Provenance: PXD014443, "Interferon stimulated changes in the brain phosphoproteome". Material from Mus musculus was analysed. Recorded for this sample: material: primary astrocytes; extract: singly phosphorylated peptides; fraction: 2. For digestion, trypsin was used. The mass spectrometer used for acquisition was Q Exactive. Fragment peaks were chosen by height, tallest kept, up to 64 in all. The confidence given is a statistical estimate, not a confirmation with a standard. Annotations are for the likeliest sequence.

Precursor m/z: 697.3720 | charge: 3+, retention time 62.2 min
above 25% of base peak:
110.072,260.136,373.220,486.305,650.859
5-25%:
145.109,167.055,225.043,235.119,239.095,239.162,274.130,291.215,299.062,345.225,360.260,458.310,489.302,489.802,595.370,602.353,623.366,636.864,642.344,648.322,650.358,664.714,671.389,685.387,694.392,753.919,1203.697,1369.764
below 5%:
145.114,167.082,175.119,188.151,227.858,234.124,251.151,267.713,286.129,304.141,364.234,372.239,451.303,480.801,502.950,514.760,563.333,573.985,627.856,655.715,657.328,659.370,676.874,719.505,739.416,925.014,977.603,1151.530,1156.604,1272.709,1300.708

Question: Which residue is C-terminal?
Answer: Lysine, K.

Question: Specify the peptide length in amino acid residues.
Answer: Residue count: 13.

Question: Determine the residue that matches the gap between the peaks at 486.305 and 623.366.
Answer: The observed gap, 137.061, agrees with the residue mass of histidine (H), 137.059.

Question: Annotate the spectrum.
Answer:
291.215,y1 +K[iTRAQ4plex]
719.505,y3 +K[iTRAQ4plex]R
360.260,y3^2
977.603,y5 +EE
489.302,y5^2
1203.697,y7 +PE
602.353,y7^2
260.136,b1 +[iTRAQ4plex]-D
373.220,b2 +L
486.305,b3 +L
623.366,b4 +H
1272.709,y8-H3PO4
636.864,y8-H3PO4^2
1369.764,y9-H3PO4
685.387,y9-H3PO4^2
753.919,y10-H3PO4^2
345.225,a2
458.310,a3
595.370,a4
664.714,precursor-H3PO4^3
235.119,internal HP
251.151,internal LH
364.234,internal LLH
110.072,imm. H
145.109,cleaved tag
489.802,y5^2 iso1

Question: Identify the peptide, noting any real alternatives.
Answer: [iTRAQ4plex]-DLLHPS[Phospho]PEEEK[iTRAQ4plex]RK[iTRAQ4plex]
Conf.: 99%

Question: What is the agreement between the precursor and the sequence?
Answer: The computed m/z is 697.3718; the error is therefore +0.3 ppm.

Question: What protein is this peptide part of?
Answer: Small ribosomal subunit protein eS27 (Rps27, Q6ZWU9), residues 6 to 18.

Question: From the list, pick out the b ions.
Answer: b1, b2, b3 and b4.